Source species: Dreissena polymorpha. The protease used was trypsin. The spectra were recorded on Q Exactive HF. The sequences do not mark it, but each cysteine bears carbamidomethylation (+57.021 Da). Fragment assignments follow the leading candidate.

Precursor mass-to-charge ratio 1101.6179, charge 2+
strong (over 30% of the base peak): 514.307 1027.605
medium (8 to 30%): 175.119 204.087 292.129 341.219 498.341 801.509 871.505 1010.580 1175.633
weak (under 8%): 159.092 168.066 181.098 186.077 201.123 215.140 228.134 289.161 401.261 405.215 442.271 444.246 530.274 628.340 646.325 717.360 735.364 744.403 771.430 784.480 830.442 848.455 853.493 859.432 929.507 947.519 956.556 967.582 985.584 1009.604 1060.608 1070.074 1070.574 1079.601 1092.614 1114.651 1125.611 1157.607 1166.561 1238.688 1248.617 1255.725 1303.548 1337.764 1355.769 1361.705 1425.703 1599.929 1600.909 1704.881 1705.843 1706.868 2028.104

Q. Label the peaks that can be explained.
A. 1027.605 y8 | 1010.580 y8-NH3 | 175.119 y1 | 292.129 b2 | 1175.633 b11 | 801.509 y6 | 498.341 y4 | 947.519 b9 | 717.360 b7-H2O | 848.455 b8 | 830.442 b8-H2O | 735.364 b7 | 929.507 b9-H2O | 1238.688 y10-NH3 | 1009.604 y8-H2O | 1092.614 precursor-H2O^2 | 1337.764 y11-NH3 | 1255.725 y10 | 405.215 b3 | 1157.607 b11-H2O | 1125.611 y9-NH3 | 1704.881 b15 | 215.140 internal LT | 646.325 b6-H2O | 530.274 internal PEFR | 784.480 y6-NH3 | 1060.608 b10 | 2028.104 b18

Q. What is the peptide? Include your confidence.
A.
1. YQLTGTALVIDPEFRPLLR	99%

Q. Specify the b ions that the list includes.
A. b2, b3, b7, b8, b9, b10, b11, b15 and b18.